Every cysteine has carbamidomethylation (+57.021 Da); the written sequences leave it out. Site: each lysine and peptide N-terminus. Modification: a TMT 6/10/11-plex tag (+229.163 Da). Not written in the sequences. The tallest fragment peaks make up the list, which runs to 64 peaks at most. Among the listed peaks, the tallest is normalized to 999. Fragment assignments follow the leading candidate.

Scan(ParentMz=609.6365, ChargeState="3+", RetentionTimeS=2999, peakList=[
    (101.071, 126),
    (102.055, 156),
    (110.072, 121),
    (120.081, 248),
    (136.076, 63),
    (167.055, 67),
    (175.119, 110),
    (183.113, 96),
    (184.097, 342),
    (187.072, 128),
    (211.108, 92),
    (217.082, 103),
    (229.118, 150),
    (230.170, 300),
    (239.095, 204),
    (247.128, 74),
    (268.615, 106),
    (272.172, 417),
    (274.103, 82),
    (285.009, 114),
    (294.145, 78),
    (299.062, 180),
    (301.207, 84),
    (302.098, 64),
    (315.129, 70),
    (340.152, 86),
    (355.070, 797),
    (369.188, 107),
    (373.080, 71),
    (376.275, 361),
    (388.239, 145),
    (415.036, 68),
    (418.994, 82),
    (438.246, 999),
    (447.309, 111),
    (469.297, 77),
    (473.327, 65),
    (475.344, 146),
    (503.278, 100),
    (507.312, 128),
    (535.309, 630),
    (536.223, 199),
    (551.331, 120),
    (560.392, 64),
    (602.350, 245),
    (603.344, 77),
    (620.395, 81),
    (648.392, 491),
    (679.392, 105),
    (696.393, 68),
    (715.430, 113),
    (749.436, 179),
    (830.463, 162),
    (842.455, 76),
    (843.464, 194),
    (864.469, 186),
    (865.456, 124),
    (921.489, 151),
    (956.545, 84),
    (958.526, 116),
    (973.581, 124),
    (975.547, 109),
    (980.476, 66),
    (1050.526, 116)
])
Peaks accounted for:
- 101.071: Q immonium
- 102.055: E immonium
- 120.081: F immonium
- 175.119: y1
- 187.072: internal-GE
- 217.082: internal-TD
- 230.170: tag ion
- 268.615: y4(2+)
- 272.172: y2
- 274.103: internal-TDG
- 301.207: b1
- 302.098: internal-DGE
- 315.129: internal-GEQ
- 388.239: b2
- 438.246: y4-H3PO4
- 507.312: a3
- 535.309: b3
- 536.223: y4
- 551.331: y5-H3PO4
- 620.395: a4
- 648.392: b4
- 679.392: y6-H3PO4
- 749.436: b5
- 864.469: b6
- 865.456: y8-H3PO4
- 921.489: b7
- 980.476: y9-H3PO4
- 1050.526: b8
ID: ASFITDGEQLPS[+79.9663]PR (0.99)
Mods: phosphorylation on S12 | Backbone bonds with an ion: 11 of 13 | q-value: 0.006 | From protein: Alpha-methylacyl-CoA racemase (Amacr, O09174) | Neutral mass: 1825.888 Da | Residues the ladder does not order: Q9-L10, P11-S12

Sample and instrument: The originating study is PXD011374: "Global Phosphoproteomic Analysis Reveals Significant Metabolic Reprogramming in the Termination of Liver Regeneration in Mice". The biological source of the sample is Mus musculus. Liver lysed in 8 M urea, reduced, alkylated and trypsin-digested. Peptides TMT-labelled and pooled, fractionated by high-pH reverse-phase HPLC into 12 fractions, IMAC phosphopeptide enrichment, then LC-MS/MS on a Q Exactive Plus. Peptides were generated by digestion with trypsin. The measurements used Q Exactive Plus as the mass spectrometer and HCD for fragmentation.